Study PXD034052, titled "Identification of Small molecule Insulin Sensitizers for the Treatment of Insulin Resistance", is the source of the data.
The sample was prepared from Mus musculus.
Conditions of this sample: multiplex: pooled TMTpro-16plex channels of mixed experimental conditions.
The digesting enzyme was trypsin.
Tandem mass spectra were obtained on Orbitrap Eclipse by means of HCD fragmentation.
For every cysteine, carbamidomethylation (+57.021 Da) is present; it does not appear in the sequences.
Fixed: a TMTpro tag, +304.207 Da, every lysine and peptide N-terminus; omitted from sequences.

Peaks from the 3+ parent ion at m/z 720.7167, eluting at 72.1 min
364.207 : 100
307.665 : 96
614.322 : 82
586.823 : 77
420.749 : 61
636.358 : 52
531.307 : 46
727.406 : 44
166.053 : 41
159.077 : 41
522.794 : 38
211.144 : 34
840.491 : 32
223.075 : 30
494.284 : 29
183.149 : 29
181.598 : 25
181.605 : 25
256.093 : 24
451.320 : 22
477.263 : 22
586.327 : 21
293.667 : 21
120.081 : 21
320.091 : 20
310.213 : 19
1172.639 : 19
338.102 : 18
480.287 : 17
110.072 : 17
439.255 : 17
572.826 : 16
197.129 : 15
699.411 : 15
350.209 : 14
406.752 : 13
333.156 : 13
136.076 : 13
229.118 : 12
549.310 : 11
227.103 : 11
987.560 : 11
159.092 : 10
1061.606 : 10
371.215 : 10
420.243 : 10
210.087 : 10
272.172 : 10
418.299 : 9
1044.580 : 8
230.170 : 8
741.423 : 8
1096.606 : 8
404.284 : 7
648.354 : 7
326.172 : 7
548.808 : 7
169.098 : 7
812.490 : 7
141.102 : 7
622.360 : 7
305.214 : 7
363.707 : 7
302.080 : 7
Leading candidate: DGHLLFGQVPLVEIDGM[Oxidation] [0.99]
Calculated mass: 2159.1257 Da
Precursor error: +1.2 ppm
Bond coverage: 13 of 16
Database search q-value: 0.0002
Protein's organism: Mus musculus
Precursor neutral mass: 2159.128 Da
Termini: one end was not made by the enzyme
Order not fixed by the main ion series: P10-L11, V12-I14
Interpreted peaks: 110.072: Imm-H | 120.081: Imm-F | 159.077: y2-CH4SO+ | 166.053: y1+ | 183.149: PL-CO internal | 197.129: VP internal | 211.144: PL internal | 223.075: y2+ | 229.118: VE internal | 305.214: whole tag | 307.665: b3++ | 310.213: VPL internal | 320.091: y3-H2O+ | 333.156: FGQ internal | 338.102: y3+ | 364.207: b4++ | 420.243: b1+ | 420.749: b5++ | 439.255: PLVE internal | 477.263: b2+ | 494.284: b6++ | 522.794: b7++ | 586.327: a3+ | 586.823: b8++ | 614.322: b3+ | 636.358: b9++ | 699.411: a4+ | 727.406: b4+ | 741.423: b11++ | 812.490: a5+ | 840.491: b5+ | 987.560: b6+ | 1044.580: b7+ | 1172.639: b8+